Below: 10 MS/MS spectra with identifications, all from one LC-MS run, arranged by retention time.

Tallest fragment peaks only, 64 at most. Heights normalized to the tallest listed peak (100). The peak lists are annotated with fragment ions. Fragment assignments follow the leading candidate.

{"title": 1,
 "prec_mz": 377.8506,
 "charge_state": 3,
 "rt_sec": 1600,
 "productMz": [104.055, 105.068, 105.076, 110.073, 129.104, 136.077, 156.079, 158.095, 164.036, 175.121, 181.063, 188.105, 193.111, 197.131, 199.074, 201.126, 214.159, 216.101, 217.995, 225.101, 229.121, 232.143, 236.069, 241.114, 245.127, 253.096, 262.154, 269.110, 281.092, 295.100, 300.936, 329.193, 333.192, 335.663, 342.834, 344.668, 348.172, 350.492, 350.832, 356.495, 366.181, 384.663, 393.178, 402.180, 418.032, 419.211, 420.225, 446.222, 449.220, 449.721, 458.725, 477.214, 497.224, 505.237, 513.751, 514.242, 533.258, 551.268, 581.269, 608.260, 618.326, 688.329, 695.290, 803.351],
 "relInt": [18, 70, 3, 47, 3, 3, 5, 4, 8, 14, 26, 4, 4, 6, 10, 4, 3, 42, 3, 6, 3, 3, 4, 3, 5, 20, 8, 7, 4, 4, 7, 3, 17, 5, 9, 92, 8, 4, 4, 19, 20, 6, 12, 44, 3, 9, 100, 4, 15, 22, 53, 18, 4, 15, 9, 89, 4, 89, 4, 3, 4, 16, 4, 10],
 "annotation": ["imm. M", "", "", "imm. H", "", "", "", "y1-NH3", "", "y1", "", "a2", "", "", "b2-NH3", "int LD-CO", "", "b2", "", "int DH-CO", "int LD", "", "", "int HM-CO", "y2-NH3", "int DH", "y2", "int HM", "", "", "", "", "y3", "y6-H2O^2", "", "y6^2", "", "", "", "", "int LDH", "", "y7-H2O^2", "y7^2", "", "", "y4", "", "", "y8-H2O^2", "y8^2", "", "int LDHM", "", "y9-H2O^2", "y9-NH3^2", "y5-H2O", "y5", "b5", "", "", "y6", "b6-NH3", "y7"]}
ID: SQLDHMSASR (0.99)

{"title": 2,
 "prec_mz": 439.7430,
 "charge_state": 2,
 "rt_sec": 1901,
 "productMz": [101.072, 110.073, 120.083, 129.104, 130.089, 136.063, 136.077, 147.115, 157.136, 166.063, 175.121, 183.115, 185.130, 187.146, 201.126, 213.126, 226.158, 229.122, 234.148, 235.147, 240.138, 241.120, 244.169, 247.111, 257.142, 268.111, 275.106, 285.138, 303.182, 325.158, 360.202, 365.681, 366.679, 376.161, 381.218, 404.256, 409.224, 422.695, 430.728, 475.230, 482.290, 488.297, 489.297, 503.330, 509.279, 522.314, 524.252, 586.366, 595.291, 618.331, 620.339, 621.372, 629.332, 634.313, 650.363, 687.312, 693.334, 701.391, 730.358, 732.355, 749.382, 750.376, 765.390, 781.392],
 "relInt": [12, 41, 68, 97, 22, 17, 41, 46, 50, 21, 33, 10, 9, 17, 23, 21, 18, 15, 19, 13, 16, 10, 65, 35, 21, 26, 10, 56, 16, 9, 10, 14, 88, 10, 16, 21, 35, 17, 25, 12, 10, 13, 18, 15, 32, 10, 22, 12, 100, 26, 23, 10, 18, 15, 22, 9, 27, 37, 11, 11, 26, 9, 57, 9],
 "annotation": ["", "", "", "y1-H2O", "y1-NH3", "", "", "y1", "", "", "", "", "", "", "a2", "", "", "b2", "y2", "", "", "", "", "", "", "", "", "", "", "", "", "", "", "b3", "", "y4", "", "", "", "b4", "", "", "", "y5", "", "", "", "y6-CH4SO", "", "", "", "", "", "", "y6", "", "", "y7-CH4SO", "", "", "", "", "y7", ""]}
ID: IDM(ox)VGISK (0.99)
Probable co-eluting peptide: FHADFSR, 2+, precursor 440.22. Ions: y1 175.121, b2 285.138, y3 409.224, y4 524.252, y5 595.291, y6 732.355

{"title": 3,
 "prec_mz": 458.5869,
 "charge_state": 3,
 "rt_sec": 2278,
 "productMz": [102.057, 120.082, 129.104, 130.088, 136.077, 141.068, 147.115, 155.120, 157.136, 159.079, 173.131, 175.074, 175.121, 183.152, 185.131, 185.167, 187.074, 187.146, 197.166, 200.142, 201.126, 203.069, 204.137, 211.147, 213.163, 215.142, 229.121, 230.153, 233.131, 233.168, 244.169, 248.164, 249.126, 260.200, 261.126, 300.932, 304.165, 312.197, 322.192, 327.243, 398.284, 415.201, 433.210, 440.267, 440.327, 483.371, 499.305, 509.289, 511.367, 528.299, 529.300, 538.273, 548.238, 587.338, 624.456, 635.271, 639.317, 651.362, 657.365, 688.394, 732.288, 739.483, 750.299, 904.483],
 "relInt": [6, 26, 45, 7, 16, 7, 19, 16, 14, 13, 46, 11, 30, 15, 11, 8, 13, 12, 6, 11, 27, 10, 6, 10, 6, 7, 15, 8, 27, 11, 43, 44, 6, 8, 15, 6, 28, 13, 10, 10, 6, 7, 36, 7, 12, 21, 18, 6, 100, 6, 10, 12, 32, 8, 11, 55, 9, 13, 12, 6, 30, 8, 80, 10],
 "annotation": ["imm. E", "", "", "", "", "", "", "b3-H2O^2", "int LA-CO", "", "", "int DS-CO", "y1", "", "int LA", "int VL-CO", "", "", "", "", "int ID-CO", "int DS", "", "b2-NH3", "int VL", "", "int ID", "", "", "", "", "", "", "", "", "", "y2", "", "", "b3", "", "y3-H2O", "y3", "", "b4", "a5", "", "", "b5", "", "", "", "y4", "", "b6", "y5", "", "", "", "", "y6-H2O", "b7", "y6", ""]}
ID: KVVLAIDSDEER (0.99)

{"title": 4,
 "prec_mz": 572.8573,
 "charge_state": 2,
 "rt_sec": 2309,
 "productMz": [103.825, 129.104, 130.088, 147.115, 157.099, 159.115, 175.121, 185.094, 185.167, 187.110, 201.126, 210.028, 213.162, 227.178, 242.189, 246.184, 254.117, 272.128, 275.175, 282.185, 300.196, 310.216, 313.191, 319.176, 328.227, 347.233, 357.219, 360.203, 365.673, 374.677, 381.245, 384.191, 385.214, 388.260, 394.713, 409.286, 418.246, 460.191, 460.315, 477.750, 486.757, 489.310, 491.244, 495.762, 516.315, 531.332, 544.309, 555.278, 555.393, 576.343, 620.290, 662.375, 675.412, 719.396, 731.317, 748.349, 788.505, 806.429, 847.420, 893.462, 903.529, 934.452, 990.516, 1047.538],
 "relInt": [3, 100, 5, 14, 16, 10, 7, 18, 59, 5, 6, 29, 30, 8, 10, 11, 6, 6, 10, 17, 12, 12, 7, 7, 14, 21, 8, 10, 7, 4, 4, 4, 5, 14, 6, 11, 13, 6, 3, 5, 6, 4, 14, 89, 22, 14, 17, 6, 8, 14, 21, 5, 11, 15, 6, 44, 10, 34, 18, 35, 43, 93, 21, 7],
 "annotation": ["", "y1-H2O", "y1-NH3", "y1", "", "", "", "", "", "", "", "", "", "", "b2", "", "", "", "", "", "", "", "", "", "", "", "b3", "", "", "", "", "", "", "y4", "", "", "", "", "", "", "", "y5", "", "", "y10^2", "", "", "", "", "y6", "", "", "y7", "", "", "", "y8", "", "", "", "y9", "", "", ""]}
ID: IKDLVSTGALK (0.90)
Probable co-eluting peptide: GVPSSGMIVSGR, 2+, precursor 573.81. Ions: b2 157.099, y1 175.121, y3 319.176, y4 418.246, y5 531.332, y6 662.375, y7 719.396, y8 806.429, y9 893.462, y10 990.516

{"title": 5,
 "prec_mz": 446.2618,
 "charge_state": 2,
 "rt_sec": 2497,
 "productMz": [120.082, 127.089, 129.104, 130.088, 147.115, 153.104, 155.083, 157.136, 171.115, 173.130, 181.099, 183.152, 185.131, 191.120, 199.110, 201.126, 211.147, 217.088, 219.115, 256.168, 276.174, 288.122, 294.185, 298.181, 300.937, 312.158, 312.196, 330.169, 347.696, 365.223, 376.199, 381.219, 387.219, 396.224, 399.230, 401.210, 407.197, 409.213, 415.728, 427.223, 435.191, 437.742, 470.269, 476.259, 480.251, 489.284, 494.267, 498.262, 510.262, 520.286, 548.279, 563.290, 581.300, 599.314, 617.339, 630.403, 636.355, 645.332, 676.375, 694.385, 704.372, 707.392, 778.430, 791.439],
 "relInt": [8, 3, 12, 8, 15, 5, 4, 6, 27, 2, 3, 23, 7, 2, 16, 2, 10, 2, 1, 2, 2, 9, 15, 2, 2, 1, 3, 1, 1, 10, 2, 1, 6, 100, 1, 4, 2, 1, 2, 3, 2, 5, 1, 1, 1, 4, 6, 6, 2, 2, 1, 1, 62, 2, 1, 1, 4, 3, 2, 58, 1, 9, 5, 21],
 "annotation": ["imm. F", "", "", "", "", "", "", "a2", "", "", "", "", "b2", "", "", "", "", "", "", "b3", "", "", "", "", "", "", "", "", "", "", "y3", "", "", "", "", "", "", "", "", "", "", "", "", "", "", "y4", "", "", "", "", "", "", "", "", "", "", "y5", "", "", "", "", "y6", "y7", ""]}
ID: IAAFLSNR (0.90)
Probable co-eluting peptide: TPLSEAFK, 2+, precursor 446.75. Ions: y1 147.115, b2 199.110, y2 294.185, b3 312.196, y3 365.223, b4 399.230, y4 494.267, y5 581.300, b6 599.314, y6 694.385, y7 791.439

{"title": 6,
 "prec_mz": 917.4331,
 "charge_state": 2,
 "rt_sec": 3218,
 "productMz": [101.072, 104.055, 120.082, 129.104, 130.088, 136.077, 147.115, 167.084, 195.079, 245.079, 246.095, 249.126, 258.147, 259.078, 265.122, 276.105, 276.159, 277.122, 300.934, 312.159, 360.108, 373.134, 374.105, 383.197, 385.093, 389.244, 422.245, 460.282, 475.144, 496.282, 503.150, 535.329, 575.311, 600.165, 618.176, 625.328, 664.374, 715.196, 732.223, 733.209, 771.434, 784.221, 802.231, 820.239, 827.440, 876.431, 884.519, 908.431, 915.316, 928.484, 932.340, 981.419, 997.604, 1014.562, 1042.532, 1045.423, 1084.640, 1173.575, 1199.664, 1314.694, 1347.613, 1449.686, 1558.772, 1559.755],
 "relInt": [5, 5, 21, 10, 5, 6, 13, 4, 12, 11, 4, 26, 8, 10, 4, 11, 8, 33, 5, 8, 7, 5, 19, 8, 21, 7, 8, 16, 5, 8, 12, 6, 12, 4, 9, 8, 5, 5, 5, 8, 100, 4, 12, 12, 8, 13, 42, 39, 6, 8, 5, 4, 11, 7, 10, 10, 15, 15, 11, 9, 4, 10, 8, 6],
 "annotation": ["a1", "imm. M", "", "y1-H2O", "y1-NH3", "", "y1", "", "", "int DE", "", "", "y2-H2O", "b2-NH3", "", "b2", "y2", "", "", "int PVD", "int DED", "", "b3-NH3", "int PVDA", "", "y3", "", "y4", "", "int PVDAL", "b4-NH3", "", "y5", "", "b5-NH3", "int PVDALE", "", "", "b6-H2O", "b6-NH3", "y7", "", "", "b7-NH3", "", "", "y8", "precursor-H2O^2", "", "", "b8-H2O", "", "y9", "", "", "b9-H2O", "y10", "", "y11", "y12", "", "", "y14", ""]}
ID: QM(ox)DEDDSILPVDALEK (0.99)

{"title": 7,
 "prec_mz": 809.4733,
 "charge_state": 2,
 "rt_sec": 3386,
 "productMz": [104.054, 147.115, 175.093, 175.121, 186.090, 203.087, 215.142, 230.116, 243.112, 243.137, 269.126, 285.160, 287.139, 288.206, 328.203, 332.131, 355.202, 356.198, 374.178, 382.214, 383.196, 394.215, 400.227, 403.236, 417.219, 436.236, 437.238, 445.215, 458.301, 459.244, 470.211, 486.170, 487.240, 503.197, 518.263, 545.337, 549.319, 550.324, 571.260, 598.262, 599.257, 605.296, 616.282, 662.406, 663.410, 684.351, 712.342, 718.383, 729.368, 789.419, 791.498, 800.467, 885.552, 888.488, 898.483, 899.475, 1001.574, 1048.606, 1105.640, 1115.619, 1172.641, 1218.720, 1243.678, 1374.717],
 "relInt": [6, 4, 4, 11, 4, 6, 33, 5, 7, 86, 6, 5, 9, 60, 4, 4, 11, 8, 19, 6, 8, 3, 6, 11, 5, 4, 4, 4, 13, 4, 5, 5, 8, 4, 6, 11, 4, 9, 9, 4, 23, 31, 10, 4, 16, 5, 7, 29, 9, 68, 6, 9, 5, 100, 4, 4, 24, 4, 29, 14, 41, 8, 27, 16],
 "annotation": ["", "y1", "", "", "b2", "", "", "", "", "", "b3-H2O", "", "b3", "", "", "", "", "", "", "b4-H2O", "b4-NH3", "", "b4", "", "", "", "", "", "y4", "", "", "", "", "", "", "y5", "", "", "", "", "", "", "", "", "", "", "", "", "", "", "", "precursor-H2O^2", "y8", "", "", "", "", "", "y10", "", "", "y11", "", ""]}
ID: QGTLIGYNLISPTIK (0.90)
Probable co-eluting peptide: IEMAGNIVALSDDIR, 2+, precursor 808.93. Ions: y1 175.121, b2 243.137, y2 288.206, b3 374.178, y3 403.236, b4 445.215, y4 518.263, y5 605.296, b6 616.282, y6 718.383, b7 729.368, y7 789.419, y8 888.488, b9 899.475, y9 1001.574, y10 1115.619, y11 1172.641, y12 1243.678, y13 1374.717

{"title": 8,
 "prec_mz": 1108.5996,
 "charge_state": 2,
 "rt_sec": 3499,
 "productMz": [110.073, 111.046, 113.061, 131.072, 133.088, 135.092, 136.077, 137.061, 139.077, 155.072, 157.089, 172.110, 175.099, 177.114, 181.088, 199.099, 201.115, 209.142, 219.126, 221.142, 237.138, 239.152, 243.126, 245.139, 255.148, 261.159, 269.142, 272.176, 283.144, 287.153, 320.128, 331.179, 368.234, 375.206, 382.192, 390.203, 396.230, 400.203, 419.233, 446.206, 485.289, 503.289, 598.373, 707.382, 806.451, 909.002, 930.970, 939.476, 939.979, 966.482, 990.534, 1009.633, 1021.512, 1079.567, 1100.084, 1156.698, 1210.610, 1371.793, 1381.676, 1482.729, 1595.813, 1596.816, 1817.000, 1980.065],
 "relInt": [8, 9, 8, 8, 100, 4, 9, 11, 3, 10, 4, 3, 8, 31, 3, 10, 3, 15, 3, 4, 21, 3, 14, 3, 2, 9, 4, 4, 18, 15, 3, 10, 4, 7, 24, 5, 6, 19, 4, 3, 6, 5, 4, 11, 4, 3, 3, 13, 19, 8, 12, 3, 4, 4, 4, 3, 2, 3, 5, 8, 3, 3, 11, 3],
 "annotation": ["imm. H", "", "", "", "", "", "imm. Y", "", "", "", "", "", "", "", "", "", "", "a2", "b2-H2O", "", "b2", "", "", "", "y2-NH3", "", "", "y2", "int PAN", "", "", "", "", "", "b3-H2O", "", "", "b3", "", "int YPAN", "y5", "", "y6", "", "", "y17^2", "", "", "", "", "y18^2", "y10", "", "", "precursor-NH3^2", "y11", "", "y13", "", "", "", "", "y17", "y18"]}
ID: HVYPANYNTFAQLVIGGVPR (0.90)

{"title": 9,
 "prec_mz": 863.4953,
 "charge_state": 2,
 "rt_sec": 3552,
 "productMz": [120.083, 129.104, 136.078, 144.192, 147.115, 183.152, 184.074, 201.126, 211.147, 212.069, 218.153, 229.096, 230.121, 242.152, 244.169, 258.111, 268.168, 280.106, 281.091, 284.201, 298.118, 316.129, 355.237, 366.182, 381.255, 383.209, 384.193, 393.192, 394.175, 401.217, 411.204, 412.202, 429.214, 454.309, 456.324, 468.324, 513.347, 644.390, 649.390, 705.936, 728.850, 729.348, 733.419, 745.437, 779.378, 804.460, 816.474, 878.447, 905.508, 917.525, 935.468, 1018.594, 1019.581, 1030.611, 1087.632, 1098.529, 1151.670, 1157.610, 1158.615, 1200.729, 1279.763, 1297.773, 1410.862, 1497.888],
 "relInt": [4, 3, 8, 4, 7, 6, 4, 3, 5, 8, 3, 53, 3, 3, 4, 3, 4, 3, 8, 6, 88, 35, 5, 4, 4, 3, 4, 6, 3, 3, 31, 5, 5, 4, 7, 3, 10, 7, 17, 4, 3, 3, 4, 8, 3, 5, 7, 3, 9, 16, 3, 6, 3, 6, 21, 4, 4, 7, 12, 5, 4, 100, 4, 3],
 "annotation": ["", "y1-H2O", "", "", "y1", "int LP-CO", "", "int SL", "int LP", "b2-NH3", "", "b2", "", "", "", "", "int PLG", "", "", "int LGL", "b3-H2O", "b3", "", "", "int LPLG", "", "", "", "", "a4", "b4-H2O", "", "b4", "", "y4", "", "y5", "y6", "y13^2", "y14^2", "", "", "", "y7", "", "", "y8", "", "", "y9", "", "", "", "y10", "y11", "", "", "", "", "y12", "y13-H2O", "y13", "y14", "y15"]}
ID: NNSLPLGLTATMGPLVK (0.99)
Probable co-eluting peptide: STHPNIEVGYTQELLTAETATLAK, 3+, precursor 863.13. Ions: y2 218.153, y7 733.419, b7 779.378, y8 804.460, b8 878.447, y9 905.508, b9 935.468, y10 1018.594, b10 1098.529

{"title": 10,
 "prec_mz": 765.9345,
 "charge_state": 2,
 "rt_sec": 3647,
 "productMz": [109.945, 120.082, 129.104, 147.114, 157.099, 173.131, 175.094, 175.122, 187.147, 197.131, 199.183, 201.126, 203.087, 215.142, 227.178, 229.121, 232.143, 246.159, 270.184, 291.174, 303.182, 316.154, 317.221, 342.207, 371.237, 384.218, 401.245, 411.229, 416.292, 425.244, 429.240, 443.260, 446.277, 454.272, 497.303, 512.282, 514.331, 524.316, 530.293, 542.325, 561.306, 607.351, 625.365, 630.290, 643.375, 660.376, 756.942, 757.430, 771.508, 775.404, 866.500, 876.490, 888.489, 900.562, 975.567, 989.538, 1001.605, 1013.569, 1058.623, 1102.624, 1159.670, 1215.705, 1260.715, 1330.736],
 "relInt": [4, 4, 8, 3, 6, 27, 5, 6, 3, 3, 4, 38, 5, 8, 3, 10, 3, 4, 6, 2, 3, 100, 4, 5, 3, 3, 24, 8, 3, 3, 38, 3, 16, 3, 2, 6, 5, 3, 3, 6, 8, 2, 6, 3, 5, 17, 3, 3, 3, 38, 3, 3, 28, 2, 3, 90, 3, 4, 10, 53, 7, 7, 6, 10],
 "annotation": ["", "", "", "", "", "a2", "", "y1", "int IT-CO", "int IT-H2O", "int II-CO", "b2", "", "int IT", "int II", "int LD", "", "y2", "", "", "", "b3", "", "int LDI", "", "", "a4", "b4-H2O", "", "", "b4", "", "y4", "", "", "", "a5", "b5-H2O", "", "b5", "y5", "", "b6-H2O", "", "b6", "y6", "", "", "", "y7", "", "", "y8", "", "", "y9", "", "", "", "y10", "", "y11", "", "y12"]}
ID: SLDIITLDVDSIAR (0.99)
Probable co-eluting peptide: GVLTTGTEIEIVGLK, 2+, precursor 765.45. Ions: y1 147.114, b2 157.099, b3 270.184, y3 317.221, y4 416.292, y7 771.508, y9 1001.605, y10 1058.623, y11 1159.670, y12 1260.715

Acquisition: Recorded for this sample: material: bacterial cells; medium: meat simulation medium; time: exponential growth phase. Protein digestion was performed with trypsin. Spectra from Q Exactive HF-X, fragmentation method HCD.